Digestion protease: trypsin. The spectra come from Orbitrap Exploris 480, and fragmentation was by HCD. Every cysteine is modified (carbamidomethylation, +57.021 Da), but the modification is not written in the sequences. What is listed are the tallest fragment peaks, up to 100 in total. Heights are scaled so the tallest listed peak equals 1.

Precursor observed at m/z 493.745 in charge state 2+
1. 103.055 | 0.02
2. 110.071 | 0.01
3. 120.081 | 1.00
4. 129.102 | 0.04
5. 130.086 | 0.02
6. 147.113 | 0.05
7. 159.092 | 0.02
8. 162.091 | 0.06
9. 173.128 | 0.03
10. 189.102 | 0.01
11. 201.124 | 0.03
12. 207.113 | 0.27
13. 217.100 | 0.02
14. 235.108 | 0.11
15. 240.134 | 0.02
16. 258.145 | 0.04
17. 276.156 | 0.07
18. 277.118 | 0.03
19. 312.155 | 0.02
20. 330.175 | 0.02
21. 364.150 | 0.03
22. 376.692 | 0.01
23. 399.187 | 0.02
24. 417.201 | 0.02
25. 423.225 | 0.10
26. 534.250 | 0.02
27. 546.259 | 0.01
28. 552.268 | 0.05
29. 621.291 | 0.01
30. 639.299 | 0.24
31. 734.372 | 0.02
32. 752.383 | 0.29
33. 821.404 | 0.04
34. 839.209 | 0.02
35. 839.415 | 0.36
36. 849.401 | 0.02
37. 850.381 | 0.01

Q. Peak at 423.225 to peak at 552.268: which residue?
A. The gap amounts to 129.043; the matching residue is glutamate (E) at residue mass 129.043.

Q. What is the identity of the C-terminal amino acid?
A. It is lysine (K).

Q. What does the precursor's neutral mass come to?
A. Mass (neutral) 985.475 Da, computed as (m/z − 1.00728) × 2.

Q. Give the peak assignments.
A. F immonium 120.08, y1-18 129.10, y1-17 130.09, y1 147.11, SL-28 internal 173.13, SL internal 201.12, a2 207.11, b2-18 217.10, b2 235.11, y2-18 258.15, y2 276.16, EF internal 277.12, SEF internal 364.15, y6^2+ 376.69, SLSE internal 417.20, y3 423.23, b5-18 546.26, y4 552.27, y5-18 621.29, y5 639.30, y6-18 734.37, y6 752.38, y7-18 821.40, y7 839.42

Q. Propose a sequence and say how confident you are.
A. FSLSEFEK
Assignment confidence: near certain

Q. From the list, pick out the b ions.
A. b2.